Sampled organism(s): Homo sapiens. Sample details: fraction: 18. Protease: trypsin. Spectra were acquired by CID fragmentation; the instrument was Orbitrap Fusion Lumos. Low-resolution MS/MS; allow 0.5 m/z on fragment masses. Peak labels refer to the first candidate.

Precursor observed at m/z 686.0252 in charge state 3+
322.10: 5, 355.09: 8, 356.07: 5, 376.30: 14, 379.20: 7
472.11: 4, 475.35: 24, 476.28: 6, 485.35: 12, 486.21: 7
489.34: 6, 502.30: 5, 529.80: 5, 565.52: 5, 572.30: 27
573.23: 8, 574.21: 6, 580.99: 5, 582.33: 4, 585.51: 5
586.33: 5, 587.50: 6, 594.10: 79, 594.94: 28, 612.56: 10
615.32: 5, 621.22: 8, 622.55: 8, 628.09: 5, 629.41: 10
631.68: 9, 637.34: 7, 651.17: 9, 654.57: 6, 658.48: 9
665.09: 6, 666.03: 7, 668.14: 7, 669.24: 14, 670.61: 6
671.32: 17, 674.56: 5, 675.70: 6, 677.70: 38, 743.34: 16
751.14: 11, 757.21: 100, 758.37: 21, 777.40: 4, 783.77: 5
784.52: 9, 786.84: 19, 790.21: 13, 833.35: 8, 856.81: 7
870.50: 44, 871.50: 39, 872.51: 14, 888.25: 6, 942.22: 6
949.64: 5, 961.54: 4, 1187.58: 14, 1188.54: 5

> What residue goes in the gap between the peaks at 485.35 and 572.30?
Peak-to-peak difference 86.95; matches serine (S), residue mass 87.03.

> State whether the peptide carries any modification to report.
Yes, report a TMT 6/10/11-plex tag on the N-terminus and oxidation on M14.

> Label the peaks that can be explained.
322.10 [y2]; 485.35 [y3]; 572.30 [y4]; 594.10 [y9 2+]; 757.21 [b5]; 870.50 [b6]; 743.34 [b11 2+]; 786.84 [b12 2+]; 475.35 [b7-H2O 2+]; 677.70 [b10-H2O 2+]; 573.23 [y4 isotope]; 758.37 [b5 isotope]

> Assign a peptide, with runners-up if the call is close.
[TMT6plex]-DVLAEIPEQFLSYM[Oxidation]R, probability 0.99

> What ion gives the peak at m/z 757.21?
Peak at m/z 757.21, assigned b5: the first 5 residues (DVLAE), charge 1+.

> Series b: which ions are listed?
b5, b6, b11 and b12.

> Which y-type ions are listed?
y2, y3, y4 and y9.

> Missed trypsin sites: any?
No missed sites.